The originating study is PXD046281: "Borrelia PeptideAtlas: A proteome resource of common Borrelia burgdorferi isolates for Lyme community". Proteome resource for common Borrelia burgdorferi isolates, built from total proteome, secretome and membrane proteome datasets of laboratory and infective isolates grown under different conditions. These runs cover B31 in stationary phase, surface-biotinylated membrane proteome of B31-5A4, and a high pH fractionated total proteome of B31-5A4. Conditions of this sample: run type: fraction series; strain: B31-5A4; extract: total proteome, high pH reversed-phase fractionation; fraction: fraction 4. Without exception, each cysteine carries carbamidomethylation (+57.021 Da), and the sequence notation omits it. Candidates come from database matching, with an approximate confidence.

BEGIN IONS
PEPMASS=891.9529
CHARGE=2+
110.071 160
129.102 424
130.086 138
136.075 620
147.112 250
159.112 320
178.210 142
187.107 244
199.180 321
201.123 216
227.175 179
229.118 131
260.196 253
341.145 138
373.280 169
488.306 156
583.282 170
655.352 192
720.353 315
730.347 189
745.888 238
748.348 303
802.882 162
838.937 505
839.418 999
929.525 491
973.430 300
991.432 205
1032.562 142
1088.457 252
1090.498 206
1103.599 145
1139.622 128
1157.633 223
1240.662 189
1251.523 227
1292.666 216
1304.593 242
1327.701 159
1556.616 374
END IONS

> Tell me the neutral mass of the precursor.
M = (m/z − 1.00728) × 2 = 1781.891 Da.

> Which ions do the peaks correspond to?
y(1)-18 129.10; y(1)-17 130.09; immonium Y 136.08; y(1) 147.11; a(2) 201.12; b(2) 229.12; y(2) 260.20; y(3) 373.28; y(4) 488.31; y(8) 929.53; y(10)-18 1139.62; y(10) 1157.63; y(11)-64 1240.66; y(12)-64 1327.70

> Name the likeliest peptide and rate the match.
(ac)-SVYSM(ox)EVDQVVDLLK
Conf.: highly likely, 90%

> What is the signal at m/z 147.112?
The ion at m/z 147.112 is y(1), corresponding to the last residue (K), charge 1+.